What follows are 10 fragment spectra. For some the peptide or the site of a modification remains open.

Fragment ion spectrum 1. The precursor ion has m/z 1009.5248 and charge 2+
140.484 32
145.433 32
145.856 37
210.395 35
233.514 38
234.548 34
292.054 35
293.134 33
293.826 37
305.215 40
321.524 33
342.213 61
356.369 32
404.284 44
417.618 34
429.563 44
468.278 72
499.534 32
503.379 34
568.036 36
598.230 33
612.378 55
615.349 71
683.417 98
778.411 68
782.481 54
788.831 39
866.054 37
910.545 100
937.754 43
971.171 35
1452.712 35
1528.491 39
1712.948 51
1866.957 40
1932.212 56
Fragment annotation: {"305.215": "cleaved tag", "404.284": "b1", "612.378": "b3", "683.417": "b4", "782.481": "b5", "910.545": "b6"}
Plausible peptides:
  (+304.21)-VHAAVQPGSLDSESGIF 85%
Intensity explained: 24%
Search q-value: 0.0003
From protein: Pleiotropic regulator 1 (PLRG1, O43660)
Precursor neutral mass: 2017.035 Da

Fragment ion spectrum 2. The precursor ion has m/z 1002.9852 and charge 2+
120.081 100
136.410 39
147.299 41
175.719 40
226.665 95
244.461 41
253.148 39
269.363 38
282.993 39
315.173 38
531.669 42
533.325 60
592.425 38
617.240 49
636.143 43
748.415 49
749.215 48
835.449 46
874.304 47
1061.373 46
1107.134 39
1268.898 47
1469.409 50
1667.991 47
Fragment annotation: {"120.081": "immonium F", "533.325": "b2", "748.415": "b4", "835.449": "b5"}
Plausible peptides:
  (+304.21)-LDTNSDGQLDFSEFL 55%
Precursor neutral mass: 2003.956 Da

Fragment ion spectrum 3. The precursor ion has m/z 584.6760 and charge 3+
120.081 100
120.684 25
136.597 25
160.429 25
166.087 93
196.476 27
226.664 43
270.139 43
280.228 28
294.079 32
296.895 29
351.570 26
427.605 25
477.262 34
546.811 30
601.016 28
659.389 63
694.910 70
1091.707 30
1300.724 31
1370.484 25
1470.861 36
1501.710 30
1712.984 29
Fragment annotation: {"120.081": "immonium F", "166.087": "y1", "659.389": "b9^2", "694.910": "b10^2", "1300.724": "b9-NH3", "1470.861": "b11-NH3"}
Plausible peptides:
  (+304.21)-IISSDRDLLAVVF 75%
Precursor neutral mass: 1751.006 Da

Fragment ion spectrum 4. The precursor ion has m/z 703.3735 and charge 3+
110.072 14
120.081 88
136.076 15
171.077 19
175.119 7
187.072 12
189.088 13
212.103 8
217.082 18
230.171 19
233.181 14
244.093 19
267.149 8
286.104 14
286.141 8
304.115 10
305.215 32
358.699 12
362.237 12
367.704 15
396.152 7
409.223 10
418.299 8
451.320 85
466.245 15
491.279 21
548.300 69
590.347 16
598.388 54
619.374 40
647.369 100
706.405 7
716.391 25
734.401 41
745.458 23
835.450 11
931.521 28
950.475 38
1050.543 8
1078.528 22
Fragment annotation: {"120.081": "immonium F", "171.077": "internal ST-H2O", "187.072": "internal EG", "189.088": "internal ST", "217.082": "internal TD", "244.093": "internal DQ", "286.104": "internal STD-H2O", "286.141": "internal EGV", "304.115": "internal STD", "305.215": "cleaved tag", "362.237": "b1", "451.320": "y1", "491.279": "b2", "548.300": "b3", "598.388": "y2", "619.374": "a4", "647.369": "b4", "706.405": "a5", "716.391": "b5-H2O", "734.401": "b5", "745.458": "y3", "835.450": "b6", "931.521": "y5", "950.475": "b7", "1050.543": "a8", "1078.528": "b8"}
Plausible peptides:
  (+304.21)-GEGVSTDQVGEFFK(+304.21) 99%
Intensity explained: 83%
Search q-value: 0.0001
From protein: TATA-binding protein-associated factor 2N (TAF15, Q92804)
Precursor neutral mass: 2107.099 Da

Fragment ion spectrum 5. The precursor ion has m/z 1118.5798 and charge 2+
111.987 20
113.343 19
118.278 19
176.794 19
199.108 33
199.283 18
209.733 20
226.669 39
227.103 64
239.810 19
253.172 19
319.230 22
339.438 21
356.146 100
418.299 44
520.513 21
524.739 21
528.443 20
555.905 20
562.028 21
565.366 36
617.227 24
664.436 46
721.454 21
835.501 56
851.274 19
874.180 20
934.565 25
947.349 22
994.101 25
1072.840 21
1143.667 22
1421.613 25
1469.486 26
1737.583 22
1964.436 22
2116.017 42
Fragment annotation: {"356.146": "internal PEE", "418.299": "b1", "565.366": "b2", "664.436": "b3", "721.454": "b4", "835.501": "b5", "934.565": "b6"}
Plausible peptides:
  (+304.21)-IFVGNVDGADTTPEELAAL 90%
Intensity explained: 31%
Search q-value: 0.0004
From protein: RNA-binding protein 14 (RBM14, Q96PK6)
Precursor neutral mass: 2235.145 Da

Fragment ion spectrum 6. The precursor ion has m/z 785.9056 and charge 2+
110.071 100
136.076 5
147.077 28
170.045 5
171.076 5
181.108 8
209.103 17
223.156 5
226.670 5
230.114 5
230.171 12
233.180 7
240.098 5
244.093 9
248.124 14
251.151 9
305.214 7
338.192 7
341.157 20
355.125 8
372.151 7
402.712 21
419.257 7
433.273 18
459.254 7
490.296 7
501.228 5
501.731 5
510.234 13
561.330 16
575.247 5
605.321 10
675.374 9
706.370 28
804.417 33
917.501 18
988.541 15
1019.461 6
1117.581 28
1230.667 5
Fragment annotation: {"110.071": "immonium H", "181.108": "internal HA-CO", "209.103": "internal HA", "223.156": "internal LH-CO", "244.093": "internal NE", "251.151": "internal LH", "305.214": "cleaved tag", "341.157": "y3", "372.151": "internal QNE", "433.273": "b1", "561.330": "b2", "675.374": "b3", "804.417": "b4", "917.501": "b5", "988.541": "b6", "1117.581": "b7", "1230.667": "b8"}
Plausible peptides:
  (+304.21)-QQNELAELHAN 99%
Intensity explained: 60%
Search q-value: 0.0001
From protein: Nuclear mitotic apparatus protein 1 (NUMA1, Q14980)
Precursor neutral mass: 1569.797 Da

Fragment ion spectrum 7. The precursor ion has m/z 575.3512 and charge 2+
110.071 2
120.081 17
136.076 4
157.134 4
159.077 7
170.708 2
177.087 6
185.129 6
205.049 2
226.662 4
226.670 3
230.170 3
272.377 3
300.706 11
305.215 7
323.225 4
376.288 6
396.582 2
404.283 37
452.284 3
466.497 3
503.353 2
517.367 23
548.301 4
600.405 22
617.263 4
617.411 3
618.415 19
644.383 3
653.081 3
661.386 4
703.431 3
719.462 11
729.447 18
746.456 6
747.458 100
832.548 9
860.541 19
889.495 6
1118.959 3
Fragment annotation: {"157.134": "internal IA-CO", "159.077": "y2-H2O", "177.087": "y2", "185.129": "internal IA", "305.215": "cleaved tag", "376.288": "a1", "404.283": "b1", "517.367": "b2", "600.405": "b3-H2O", "618.415": "b3", "719.462": "a4", "729.447": "b4-H2O", "747.458": "b4", "832.548": "a5", "860.541": "b5"}
Plausible peptides:
  (+304.21)-VLTEIIAS 99%
Intensity explained: 74%
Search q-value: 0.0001
From protein: Annexin A5 (ANXA5, P08758)
Precursor neutral mass: 1148.688 Da

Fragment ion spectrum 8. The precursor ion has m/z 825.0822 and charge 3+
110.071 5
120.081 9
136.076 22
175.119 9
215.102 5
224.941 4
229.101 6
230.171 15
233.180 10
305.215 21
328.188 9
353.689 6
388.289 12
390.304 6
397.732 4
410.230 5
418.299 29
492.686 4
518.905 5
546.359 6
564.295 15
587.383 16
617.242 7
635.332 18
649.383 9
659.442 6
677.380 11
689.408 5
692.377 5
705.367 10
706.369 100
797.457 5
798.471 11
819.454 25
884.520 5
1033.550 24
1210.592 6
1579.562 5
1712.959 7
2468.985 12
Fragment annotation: {"305.215": "cleaved tag", "328.188": "internal IVD", "564.295": "b3", "587.383": "internal PGK(+304.21)", "635.332": "b4", "706.369": "b5", "819.454": "b6", "1033.550": "b8", "1210.592": "y8"}
Plausible peptides:
  (+304.21)-SGDAAIVDMVPGK(+304.21)PMC(+45.99)VE 90%
Intensity explained: 47%
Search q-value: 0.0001
Precursor neutral mass: 2472.225 Da

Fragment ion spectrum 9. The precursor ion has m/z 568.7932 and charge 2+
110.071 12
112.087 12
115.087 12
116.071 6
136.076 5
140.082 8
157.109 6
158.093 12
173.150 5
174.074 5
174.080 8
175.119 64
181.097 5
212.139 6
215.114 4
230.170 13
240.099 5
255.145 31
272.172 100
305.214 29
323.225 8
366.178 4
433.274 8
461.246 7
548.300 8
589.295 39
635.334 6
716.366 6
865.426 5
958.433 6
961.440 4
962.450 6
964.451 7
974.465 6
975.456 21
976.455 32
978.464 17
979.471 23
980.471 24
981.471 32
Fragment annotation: {"112.087": "immonium R-NH3", "157.109": "y1-H2O", "158.093": "y1-NH3", "175.119": "y1", "255.145": "y2-NH3", "272.172": "y2", "305.214": "cleaved tag", "433.274": "b1", "548.300": "b2", "589.295": "y5", "635.334": "b3", "865.426": "b5"}
Plausible peptides:
  (+304.21)-QDSTEPR 95%
Intensity explained: 52%
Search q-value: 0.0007
From protein: 182 kDa tankyrase-1-binding protein (TNKS1BP1, Q9C0C2)
Precursor neutral mass: 1135.572 Da

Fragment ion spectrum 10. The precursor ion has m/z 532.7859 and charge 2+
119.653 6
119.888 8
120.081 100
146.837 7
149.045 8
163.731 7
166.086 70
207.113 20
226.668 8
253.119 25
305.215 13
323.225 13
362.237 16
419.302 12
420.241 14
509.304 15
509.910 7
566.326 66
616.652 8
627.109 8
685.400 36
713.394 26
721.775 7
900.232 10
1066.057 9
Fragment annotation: {"120.081": "immonium F", "166.086": "y1", "253.119": "y2", "305.215": "cleaved tag", "362.237": "b1", "509.304": "b2", "566.326": "b3", "685.400": "a4", "713.394": "b4"}
Plausible peptides:
  (+304.21)-GFGFVSF 99%
Intensity explained: 71%
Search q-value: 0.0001
Precursor neutral mass: 1063.557 Da

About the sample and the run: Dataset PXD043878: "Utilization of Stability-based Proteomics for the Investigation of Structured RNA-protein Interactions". The biological material was derived from Homo sapiens. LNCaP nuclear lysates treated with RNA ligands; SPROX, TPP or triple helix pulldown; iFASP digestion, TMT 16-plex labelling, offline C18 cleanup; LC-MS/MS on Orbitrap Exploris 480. Enzyme used for proteolysis: trypsin. Setup: Orbitrap Exploris 480, HCD.